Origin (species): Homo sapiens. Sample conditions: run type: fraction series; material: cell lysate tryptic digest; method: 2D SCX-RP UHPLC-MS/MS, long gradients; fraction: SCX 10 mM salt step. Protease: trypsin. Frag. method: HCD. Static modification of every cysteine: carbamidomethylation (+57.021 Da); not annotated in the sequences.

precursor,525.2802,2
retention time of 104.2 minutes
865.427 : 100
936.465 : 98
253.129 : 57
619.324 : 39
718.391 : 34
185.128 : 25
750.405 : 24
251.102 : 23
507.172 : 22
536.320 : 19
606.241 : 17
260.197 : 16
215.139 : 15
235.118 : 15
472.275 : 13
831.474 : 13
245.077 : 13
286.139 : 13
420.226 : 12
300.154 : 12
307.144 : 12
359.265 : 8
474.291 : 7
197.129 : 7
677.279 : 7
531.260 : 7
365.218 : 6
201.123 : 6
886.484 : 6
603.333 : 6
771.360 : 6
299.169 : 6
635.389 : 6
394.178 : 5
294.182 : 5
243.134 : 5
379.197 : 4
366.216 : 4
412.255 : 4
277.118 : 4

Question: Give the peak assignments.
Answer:
260.20 y2
359.27 y3
474.29 y4
603.33 y5
750.41 y6
865.43 y7
936.47 y8
185.13 b2
300.15 b3
245.08 int. Q(+0.98)D
277.12 int. FQ(+0.98)
507.17 int. DFQ(+0.98)D

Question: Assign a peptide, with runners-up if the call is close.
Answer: {"IADFQ(+0.98)DVLK": "99%"}

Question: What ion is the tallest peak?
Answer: m/z 865.427 is labelled y7, which refers to the last 7 residues (DFQDVLK), charge 1+.

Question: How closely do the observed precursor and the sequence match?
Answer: m/z calculated: 525.2793. Resulting error: +1.7 ppm.

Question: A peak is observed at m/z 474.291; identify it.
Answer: What appears at m/z 474.291 is y4, namely the last 4 residues (DVLK), charge 1+.